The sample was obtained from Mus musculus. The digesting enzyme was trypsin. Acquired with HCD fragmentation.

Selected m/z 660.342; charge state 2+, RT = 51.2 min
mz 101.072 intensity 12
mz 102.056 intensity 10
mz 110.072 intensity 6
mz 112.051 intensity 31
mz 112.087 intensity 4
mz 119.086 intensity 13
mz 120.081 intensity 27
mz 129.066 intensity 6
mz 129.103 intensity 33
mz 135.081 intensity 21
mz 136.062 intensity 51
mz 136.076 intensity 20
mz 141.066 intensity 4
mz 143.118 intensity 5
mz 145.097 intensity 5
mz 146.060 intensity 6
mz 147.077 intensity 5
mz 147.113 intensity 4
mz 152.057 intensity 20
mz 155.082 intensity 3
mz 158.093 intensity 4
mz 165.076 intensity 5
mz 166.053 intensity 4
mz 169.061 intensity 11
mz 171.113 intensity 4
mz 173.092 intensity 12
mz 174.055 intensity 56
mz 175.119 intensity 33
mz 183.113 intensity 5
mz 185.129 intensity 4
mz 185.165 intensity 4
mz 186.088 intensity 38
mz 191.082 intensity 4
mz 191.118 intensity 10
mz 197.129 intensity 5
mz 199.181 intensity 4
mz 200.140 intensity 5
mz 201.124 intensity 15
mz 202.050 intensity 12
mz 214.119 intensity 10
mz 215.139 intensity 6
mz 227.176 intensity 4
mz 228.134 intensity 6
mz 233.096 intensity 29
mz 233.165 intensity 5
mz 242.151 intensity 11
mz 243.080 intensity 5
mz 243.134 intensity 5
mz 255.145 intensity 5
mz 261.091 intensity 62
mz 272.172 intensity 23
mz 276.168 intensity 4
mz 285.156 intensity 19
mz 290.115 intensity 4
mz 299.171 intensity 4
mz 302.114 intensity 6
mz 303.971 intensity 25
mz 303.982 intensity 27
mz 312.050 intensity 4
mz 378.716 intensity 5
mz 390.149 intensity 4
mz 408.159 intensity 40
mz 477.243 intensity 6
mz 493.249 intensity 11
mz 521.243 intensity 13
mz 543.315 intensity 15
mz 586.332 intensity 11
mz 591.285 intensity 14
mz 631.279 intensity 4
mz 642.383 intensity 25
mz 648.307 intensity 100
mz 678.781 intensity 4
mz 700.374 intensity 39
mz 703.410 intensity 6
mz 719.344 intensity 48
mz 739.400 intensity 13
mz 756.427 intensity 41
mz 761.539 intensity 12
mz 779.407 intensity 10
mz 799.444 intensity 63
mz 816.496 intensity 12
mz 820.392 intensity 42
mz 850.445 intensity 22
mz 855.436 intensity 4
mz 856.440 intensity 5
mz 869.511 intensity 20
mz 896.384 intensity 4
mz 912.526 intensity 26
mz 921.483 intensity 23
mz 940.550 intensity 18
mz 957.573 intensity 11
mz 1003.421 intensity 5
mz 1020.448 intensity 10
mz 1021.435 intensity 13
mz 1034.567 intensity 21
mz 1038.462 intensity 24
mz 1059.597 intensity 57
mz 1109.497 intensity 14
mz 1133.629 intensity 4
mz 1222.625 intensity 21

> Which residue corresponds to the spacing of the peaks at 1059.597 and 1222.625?
Peak-to-peak difference 163.028; matches methionine (M) with dioxidation, residue mass 163.030.

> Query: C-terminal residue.
Arginine (R).

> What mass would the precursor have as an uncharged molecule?
The value is 1318.669 Da, the product of (m/z − 1.00728) and 2.

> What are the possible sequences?
PM(diox)FIVNTNVPR - 90%

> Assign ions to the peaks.
112.087 [imm. R-NH3]; 120.081 [imm. F]; 158.093 [y1-NH3]; 175.119 [y1]; 233.096 [a2]; 243.080 [b2-H2O]; 255.145 [y2-NH3]; 261.091 [b2]; 272.172 [y2]; 285.156 [y5-NH3++]; 390.149 [b3-H2O]; 408.159 [b3]; 493.249 [a4]; 521.243 [b4]; 586.332 [y5]; 700.374 [y6]; 799.444 [y7]; 912.526 [y8]; 1059.597 [y9]; 1222.625 [y10]

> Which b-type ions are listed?
b2, b3 and b4.

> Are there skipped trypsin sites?
Missed sites: 0.